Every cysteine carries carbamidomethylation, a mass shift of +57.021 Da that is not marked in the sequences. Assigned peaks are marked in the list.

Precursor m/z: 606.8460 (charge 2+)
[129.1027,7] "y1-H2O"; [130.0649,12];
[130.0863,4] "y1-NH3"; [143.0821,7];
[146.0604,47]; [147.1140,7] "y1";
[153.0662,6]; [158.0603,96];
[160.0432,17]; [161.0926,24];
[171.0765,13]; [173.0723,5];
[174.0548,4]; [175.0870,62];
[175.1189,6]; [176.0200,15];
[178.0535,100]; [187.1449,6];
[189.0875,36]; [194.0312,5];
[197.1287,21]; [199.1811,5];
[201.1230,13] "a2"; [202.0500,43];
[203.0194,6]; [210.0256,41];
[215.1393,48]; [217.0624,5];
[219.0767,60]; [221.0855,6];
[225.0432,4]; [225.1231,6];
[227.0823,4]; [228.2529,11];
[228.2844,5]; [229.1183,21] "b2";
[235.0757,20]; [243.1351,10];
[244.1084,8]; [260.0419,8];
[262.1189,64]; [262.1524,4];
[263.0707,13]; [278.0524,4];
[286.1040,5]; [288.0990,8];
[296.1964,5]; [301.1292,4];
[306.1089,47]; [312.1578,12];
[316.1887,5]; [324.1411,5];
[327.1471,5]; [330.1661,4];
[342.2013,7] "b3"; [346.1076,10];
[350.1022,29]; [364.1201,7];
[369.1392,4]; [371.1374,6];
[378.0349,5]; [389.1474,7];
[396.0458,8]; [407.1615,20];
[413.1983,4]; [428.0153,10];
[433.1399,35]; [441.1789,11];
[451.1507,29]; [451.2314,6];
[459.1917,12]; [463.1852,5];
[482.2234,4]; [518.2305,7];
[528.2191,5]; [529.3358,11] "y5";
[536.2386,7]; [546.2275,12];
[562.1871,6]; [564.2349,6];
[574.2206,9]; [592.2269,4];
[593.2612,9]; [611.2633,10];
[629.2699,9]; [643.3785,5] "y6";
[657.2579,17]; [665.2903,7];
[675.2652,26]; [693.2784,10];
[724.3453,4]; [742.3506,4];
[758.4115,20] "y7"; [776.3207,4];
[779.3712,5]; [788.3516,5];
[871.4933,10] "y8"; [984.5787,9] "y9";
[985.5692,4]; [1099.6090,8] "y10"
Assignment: IDLLDNPATIK (0.90)
Modified residues: none | Elemental formula: C54H93N13O18 | Monoisotopic mass: 1211.6762 Da | Error: +1.1 ppm | Cleavages seen: 7 of 10 | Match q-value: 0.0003 | From protein: Tyrosine--tRNA ligase (LOC112460670, A0A6J1QFV6)

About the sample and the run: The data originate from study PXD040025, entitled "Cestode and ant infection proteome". Derived from Temnothorax nylanderi. Digestion protease: trypsin. Mass spectrometer: Q Exactive HF. Fragmentation method: HCD.